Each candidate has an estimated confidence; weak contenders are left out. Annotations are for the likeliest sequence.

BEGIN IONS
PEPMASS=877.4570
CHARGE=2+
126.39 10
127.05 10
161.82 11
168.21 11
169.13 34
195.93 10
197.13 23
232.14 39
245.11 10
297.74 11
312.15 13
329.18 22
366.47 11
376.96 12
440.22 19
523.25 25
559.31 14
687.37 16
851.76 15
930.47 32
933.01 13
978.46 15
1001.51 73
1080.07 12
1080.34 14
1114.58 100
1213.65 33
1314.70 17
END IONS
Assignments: y2+ at 232.14; y5+ at 559.31; y6+ at 687.37; y8+ at 930.47; y9+ at 1001.51; y10+ at 1114.58; y11+ at 1213.65; y12+ at 1314.70; b2+ at 197.13; b3+ at 312.15; b4+ at 440.22; b5-H2O+ at 523.25; a2+ at 169.13; internal-QTV at 329.18
Candidate: PVDQTVLANEQVIDGR (prob. 0.99)
Formula: C74H124N22O27; Theoretical neutral mass: 1752.9006 Da; Mass error: -0.7 ppm; Share of listed intensity explained: 73%; Cleavages seen: 10 of 15; Species: Pseudomonas aeruginosa; Specificity: one end was not made by the enzyme

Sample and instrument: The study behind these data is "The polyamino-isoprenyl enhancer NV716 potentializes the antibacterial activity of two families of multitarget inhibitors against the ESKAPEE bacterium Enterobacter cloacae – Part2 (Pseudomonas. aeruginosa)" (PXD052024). Sample source (organism): Pseudomonas aeruginosa BWHPSA046. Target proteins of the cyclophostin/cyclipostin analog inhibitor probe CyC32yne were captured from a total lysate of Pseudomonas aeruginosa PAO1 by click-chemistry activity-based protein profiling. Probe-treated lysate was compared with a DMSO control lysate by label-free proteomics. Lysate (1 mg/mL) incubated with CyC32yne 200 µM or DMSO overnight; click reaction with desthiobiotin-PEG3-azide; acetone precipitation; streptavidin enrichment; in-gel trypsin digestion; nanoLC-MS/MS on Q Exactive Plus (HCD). Conditions of this sample: strain: PAO1; material: total cell lysate; extract: streptavidin enrichment of desthiobiotin-clicked proteins. Peptides were generated by digestion with trypsin. The instrument was Q Exactive Plus. Fragments with a clear isotope pattern were recalculated as singly charged ions.